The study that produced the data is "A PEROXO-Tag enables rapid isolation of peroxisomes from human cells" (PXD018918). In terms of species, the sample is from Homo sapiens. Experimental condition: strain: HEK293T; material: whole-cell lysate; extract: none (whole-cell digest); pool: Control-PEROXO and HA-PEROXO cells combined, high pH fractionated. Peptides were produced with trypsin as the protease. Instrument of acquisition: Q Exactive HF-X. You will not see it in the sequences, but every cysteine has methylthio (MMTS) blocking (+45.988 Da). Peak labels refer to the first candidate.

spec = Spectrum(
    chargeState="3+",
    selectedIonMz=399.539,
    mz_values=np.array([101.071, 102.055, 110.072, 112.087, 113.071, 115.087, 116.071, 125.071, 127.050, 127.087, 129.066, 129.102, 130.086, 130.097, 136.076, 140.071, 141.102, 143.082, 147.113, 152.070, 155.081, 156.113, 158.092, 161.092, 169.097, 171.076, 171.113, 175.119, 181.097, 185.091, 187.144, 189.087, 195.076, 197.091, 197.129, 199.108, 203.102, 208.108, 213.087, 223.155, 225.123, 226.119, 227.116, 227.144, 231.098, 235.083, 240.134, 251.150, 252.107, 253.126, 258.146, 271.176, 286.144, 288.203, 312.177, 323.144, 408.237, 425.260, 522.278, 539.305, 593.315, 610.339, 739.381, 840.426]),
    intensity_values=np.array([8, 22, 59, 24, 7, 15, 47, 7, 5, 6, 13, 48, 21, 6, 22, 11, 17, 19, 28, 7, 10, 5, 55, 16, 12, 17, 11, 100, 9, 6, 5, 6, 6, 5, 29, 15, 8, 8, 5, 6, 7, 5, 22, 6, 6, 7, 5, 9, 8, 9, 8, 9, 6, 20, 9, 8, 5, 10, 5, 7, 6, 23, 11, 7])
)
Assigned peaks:
175.119,y1 +R
288.203,y2 +I
425.260,y3 +H
539.305,y4 +N
610.339,y5 +A
739.381,y6 +E
840.426,y7 +T
169.097,b2 +AP
158.092,y1-17
271.176,y2-17
408.237,y3-17
522.278,y4-17
593.315,y5-17
141.102,a2
323.144,internal-ANH
102.055,E immonium
110.072,H immonium
112.087,R-17 immonium
Likeliest peptide: APTSTEANHIR
Assignment confidence: 0.99
PTMs: none
Elemental formula: C49H81N17O18
Monoisotopic mass: 1195.5945 Da
Explained intensity: 42%
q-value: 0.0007
Precursor neutral mass: 1195.595 Da